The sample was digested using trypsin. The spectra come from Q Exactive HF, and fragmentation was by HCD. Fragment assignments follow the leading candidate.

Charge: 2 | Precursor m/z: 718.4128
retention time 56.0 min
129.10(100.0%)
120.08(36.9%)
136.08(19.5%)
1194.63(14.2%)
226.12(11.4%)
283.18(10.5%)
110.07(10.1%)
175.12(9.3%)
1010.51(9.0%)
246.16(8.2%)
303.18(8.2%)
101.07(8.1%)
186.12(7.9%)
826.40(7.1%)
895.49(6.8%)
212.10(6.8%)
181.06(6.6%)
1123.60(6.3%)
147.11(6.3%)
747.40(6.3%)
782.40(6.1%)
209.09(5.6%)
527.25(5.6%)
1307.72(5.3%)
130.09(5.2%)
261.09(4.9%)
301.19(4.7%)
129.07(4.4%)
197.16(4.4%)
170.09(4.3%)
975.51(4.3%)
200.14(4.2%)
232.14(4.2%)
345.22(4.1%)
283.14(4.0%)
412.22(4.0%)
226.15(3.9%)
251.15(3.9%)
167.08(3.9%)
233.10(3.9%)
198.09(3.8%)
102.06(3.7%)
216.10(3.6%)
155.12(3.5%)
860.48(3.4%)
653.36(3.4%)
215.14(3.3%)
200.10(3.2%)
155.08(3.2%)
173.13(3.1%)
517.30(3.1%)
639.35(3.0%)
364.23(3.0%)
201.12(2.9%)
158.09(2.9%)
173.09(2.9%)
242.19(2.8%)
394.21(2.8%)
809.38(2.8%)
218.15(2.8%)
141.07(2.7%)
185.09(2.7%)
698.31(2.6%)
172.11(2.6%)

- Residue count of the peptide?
  Residue count: 12.

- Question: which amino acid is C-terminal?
  It is arginine (R).

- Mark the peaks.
  102.06 E immonium; 136.08 Y immonium; 158.09 y1-17; 175.12 y1; 242.19 b2; 653.36 y5; 782.40 y6; 895.49 y7; 1010.51 y8; 1123.60 y9; 1194.63 y10; 1307.72 y11

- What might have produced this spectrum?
  KLALDIEITTYR
Estimated confidence: very high
Not ruled out: none found

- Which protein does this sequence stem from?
  Keratin, type II cytoskeletal 8 (Krt8, P11679), residues 387 to 398.

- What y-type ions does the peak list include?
  y1, y5, y6, y7, y8, y9, y10 and y11.

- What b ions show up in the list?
  b2.

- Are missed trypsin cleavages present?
  After K1; 1 in total.